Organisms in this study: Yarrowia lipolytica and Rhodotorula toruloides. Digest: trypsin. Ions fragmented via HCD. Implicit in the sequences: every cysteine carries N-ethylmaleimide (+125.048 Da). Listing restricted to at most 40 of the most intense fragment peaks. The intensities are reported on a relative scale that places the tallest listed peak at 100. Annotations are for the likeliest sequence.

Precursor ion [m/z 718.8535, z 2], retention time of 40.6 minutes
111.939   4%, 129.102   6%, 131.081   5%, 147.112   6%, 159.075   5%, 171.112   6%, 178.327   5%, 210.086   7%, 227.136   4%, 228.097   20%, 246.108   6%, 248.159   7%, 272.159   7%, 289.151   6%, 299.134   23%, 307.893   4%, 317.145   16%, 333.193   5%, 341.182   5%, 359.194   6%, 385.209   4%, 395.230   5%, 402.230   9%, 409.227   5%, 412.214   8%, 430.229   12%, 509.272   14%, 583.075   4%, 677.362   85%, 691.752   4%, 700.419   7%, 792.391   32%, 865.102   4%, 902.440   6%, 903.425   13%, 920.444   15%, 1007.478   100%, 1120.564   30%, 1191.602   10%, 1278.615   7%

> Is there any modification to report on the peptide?
No modifications to list.

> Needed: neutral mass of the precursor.
Applying (m/z − 1.00728) × 2 yields 1435.692 Da.

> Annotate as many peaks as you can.
y1 +K (147.112), y2 +T (248.159), y3 +F (395.230), y5 +GG (509.272), y7 +PA (677.362), y8 +D (792.391), y9 +Q (920.444), y10 +S (1007.478), y11 +L (1120.564), y12 +A (1191.602), y13 +S (1278.615), b2 +AS (159.075), b3 +S (246.108), b4 +A (317.145), b5 +L (430.229), y1-18 (129.102), y9-18 (902.440), y9-17 (903.425), b3-18 (228.097), b4-18 (299.134), b5-18 (412.214), a2 (131.081), a4 (289.151), int SAL (272.159), int SSAL (359.194)

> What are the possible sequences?
ASSALSQDPAGGFTK (confidence 99%)

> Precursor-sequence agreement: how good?
Error -1.3 ppm vs. calculated m/z 718.8544.

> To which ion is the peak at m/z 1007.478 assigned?
The ion at m/z 1007.478 is y10, corresponding to the last 10 residues (SQDPAGGFTK), charge 1+.

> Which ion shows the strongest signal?
The ion at m/z 1007.478 is y10, corresponding to the last 10 residues (SQDPAGGFTK), charge 1+.

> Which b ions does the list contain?
b2, b3, b4 and b5.